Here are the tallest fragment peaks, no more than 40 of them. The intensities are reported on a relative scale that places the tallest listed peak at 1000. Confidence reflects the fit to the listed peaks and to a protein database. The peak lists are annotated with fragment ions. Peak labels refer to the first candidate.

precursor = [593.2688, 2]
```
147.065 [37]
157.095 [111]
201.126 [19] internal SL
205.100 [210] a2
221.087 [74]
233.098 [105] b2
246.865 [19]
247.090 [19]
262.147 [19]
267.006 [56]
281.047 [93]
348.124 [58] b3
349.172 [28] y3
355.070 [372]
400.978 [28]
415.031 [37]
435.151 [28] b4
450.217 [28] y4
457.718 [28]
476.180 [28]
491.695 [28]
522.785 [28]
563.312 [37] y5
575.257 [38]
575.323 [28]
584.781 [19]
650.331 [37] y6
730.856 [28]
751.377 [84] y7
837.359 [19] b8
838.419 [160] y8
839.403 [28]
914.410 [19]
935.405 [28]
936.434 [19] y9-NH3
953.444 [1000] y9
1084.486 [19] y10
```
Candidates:
  TMDSTSLTSDK, high
PTMs: none; Molecular formula: C46H80N12O22S; Calculated monoisotopic mass: 1184.5231 Da; Precursor mass error: -0.0 ppm; Share of listed intensity explained: 61%; Bond coverage: 8 of 10; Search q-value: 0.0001; Neutral mass: 1184.523 Da; Order not fixed by the main ion series: S9-K11

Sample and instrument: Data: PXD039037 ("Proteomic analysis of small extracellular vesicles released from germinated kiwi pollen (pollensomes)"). The analysed material came from Actinidia chinensis. Recorded for this sample: material: extracellular vesicles from pollen; treatment: germinated pollen; medium: germination medium (10% sucrose, boric acid, calcium nitrate). Proteolysis was carried out with trypsin. Spectra were acquired on TripleTOF 6600.